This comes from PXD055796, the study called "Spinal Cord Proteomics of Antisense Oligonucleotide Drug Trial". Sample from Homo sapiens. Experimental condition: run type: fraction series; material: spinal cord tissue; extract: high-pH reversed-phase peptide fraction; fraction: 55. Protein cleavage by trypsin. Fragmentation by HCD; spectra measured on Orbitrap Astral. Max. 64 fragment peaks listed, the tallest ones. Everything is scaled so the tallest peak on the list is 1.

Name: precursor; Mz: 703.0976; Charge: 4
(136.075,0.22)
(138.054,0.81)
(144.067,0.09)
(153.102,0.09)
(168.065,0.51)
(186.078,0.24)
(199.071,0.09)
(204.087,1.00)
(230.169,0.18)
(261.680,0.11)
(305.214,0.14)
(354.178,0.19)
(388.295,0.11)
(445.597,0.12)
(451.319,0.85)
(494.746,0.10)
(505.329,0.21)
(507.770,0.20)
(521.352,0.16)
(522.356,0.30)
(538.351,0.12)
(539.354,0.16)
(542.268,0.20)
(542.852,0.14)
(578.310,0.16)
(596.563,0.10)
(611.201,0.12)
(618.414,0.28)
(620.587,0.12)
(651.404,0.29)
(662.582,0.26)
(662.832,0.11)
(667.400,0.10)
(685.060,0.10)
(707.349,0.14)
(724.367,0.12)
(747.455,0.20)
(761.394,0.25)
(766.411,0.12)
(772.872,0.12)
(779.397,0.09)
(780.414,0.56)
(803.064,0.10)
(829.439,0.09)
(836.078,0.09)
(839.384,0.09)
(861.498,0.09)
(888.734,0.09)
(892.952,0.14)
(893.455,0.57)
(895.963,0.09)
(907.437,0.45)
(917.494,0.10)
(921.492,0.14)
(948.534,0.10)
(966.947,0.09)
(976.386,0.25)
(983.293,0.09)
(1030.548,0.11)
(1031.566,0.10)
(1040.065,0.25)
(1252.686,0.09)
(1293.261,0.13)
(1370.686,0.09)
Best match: (+304.21)-TVLEN(+730.26)STSYEEAK(+304.21), 0.90
PTMs: a TMTpro tag on the N-terminus, an N-glycan of composition HexNAc2Hex2 on N5 and a TMTpro tag on K13
Chemical formula: C106[13C]14H195N19[15N]4O52
Calculated monoisotopic mass: 2808.3673 Da
Share of listed intensity explained: 50%
Bond coverage: 8 of 12
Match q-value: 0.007
Observed mass: 2808.361 Da
Assignments:
ion	m/z
y1	451.319
y2	522.356
y2++	261.680
y3	651.404
b2	505.329
b3	618.414
b4	747.455
b5	861.498
b6	948.534
b7-H2O	1031.566
HexNAc fragment	138.054
HexNAc fragment	144.067
HexNAc-2H2O	168.065
HexNAc-H2O	186.078
HexNAc	204.087
Y3++++	662.582
Y1+++	761.394
Y0++	1040.065
immonium Y	136.075
tag ion	305.214
Y3++++ 13C	662.832